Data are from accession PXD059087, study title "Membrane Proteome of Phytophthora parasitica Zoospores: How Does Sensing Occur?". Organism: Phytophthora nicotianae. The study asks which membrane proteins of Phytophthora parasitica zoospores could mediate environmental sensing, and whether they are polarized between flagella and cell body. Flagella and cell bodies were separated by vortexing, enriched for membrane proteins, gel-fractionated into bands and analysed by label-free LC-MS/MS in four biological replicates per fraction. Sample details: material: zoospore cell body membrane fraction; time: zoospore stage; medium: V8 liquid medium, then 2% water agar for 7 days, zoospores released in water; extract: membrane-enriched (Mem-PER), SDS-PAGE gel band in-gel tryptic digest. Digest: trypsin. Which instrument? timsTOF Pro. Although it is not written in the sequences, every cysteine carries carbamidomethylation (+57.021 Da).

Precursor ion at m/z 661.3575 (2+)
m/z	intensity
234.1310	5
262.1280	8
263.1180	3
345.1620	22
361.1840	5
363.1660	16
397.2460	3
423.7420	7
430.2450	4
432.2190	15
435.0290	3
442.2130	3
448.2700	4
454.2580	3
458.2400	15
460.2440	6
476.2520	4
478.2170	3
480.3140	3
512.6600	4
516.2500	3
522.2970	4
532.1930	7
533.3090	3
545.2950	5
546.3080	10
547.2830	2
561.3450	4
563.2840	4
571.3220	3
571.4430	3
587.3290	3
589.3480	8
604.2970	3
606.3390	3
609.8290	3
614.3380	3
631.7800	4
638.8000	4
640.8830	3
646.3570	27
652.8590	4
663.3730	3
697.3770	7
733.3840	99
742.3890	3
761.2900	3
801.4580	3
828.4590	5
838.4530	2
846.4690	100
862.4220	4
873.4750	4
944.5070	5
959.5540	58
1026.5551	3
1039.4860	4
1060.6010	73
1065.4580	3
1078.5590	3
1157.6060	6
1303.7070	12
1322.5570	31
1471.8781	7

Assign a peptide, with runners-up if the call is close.
  NFTIISTLAGER, probability 99%

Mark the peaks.
y3 at 361.1840 | b3 at 363.1660 | y8^2 at 423.7420 | y4 at 432.2190 | b4-H2O at 458.2400 | b4 at 476.2520 | y10-NH3^2 at 522.2970 | b5-H2O at 571.3220 | y6 at 646.3570 | y7 at 733.3840 | y8-H2O at 828.4590 | y8 at 846.4690 | b8-NH3 at 873.4750 | b9-NH3 at 944.5070 | y9 at 959.5540 | y10 at 1060.6010

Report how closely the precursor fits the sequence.
m/z (calc) = 661.3592; error = -2.5 ppm.

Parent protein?
Long-chain-fatty-acid--CoA ligase (AM587_10008701, W2IPW8), residues 258 to 269.

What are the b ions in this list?
b3 and b4.

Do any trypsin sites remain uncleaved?
There are none.